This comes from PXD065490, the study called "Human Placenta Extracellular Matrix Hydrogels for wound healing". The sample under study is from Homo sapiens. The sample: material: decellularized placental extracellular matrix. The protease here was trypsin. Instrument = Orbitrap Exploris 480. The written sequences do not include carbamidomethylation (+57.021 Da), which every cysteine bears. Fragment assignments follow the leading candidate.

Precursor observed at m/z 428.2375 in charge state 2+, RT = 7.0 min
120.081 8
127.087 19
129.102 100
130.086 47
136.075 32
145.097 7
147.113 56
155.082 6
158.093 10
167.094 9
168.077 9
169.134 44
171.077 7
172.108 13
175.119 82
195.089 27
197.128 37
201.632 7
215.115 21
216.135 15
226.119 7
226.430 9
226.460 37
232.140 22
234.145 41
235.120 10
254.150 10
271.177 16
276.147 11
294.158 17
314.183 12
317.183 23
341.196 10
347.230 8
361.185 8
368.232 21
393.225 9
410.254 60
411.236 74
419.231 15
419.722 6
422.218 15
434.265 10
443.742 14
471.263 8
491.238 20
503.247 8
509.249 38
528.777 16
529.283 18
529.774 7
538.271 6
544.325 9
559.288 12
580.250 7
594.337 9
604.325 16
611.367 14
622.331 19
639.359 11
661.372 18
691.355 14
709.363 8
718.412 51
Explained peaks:
mz,ion
147.113,y1+
234.145,y2+
347.230,y3+
434.265,y4+
718.412,y7+
195.089,b2+
294.158,b3+
422.218,b4+
509.249,b5+
622.331,b6+
709.363,b7+
129.102,y1-H2O+
130.086,y1-NH3+
216.135,y2-H2O+
276.147,b3-H2O+
491.238,b5-H2O+
604.325,b6-H2O+
691.355,b7-H2O+
167.094,a2+
594.337,a6+
419.231,precursor-H2O++
419.722,precursor-NH3++
Best hit: HGVQSLSK
Confidence in the match: 0.99
Other possibilities: nothing close
Modified residues: none
Formula: C36H62N12O12
Intensity explained: 41%
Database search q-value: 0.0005
Source protein: Cysteine-rich secretory protein LCCL domain-containing 2 (CRISPLD2, Q9H0B8)
Measured neutral mass: 854.460 Da